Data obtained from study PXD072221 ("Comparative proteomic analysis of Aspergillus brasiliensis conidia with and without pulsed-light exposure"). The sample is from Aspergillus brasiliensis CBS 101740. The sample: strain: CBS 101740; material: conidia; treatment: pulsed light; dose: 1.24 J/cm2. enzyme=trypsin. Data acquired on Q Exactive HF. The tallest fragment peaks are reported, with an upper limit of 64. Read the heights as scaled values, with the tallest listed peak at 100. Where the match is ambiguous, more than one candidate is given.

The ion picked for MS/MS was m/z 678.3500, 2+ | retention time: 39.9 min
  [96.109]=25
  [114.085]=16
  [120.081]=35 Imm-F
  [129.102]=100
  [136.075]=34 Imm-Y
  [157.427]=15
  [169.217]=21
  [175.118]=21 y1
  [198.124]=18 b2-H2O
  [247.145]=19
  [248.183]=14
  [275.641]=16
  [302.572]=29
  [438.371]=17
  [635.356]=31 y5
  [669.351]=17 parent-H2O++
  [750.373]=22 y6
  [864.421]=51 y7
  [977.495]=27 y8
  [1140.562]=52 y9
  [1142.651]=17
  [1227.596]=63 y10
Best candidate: KSYINDEALFR, high
Modified residues: none | Calculated monoisotopic mass: 1354.6881 Da | Bond coverage: 7 of 10 | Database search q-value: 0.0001 | Measured neutral mass: 1354.685 Da | Residues the ladder does not order: E7-F10